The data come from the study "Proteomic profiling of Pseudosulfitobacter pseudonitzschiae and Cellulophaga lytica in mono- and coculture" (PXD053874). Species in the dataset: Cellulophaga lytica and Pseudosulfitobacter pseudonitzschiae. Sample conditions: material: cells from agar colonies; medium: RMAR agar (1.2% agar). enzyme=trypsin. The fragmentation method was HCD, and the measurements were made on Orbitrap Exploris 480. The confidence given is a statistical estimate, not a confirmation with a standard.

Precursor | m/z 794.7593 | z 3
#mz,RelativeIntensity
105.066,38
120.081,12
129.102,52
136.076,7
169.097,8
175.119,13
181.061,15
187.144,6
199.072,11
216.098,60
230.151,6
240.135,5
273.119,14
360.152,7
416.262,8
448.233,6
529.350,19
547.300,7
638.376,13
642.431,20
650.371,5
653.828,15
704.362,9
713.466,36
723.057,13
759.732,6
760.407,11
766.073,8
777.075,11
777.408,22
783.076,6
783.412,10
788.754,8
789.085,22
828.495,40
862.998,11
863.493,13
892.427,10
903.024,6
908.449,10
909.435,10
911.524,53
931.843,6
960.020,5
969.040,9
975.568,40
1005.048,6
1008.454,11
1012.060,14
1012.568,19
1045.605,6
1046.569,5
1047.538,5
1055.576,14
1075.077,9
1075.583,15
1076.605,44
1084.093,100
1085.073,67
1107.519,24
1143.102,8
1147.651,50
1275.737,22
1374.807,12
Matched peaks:
- 120.081: F immonium
- 175.119: y1
- 199.072: b2-17
- 216.098: b2
- 273.119: b3
- 360.152: b4
- 416.262: y3
- 448.233: internal PHNV
- 529.350: y4
- 547.300: internal PHNVV
- 638.376: y11^2
- 642.431: y5
- 653.828: b13^2
- 704.362: b14^2
- 713.466: y6
- 723.057: y20^3
- 788.754: prec-18^3
- 789.085: prec-17^3
- 828.495: y7
- 862.998: y15^2
- 863.493: y15^2 13C
- 911.524: y16^2
- 960.020: y17-17^2
- 975.568: y8
- 1008.454: b10
- 1012.060: y18^2
- 1012.568: y18^2 13C
- 1046.569: y19-18^2
- 1055.576: y19^2
- 1075.077: y20-18^2
- 1075.583: y20-17^2
- 1076.605: y9
- 1084.093: y20^2
- 1107.519: b11
- 1147.651: y10
- 1275.737: y11
- 1374.807: y12
Peptide candidates:
1) SQGSSNPHNVVKATFDALLQIR	99%
Modified residues: none | Explained intensity: 69% | Cleavages seen: 16 of 21